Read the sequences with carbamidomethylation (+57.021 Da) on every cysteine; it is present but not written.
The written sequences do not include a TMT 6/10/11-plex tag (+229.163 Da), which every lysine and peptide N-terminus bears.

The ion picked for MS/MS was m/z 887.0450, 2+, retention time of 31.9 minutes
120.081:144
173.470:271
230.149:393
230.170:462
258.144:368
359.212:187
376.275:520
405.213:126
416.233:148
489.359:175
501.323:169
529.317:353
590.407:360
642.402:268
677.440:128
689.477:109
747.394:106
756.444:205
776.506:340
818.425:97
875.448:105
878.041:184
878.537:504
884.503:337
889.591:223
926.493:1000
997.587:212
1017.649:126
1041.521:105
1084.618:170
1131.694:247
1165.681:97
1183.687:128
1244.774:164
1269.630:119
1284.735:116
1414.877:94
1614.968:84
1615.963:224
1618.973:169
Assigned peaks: 376.275: y1, 489.359: y2, 590.407: y3, 689.477: y4, 776.506: y5, 889.591: y6, 1017.649: y7, 1131.694: y8, 1244.774: y9, 1414.877: y11, 359.212: b1, 416.233: b2, 529.317: b3, 642.402: b4, 756.444: b5, 884.503: b6, 997.587: b7, 1084.618: b8, 1183.687: b9, 1284.735: b10, 1165.681: b9-H2O, 501.323: a3, 878.041: p-H2O++, 878.537: p-NH3++, 230.170: tag ion
Top hit: EGLLNQLSVTLK
Match confidence: 0.99
Could also be: none
Mods: only the fixed ones | Calculated monoisotopic mass: 1772.0813 Da | Mass error: -3.3 ppm | Intensity explained: 63% | Bonds covered: 11 of 11 | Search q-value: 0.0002 | Organism: Chaetomium thermophilum | Neutral mass: 1772.075 Da | Residues whose order the peaks leave open: none

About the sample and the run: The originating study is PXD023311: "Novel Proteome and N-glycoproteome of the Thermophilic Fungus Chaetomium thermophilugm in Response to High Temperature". Sample origin: Thermochaetoides thermophila. Sample conditions: strain: CGMCC 3.17990; material: mycelium; medium: CCM medium; time: 3 days growth; temperature: 30, 50 and 55 °C mixed in one TMT set; fraction: 3. The peptides result from digestion with trypsin. Fragmentation by HCD; spectra measured on Q Exactive Plus.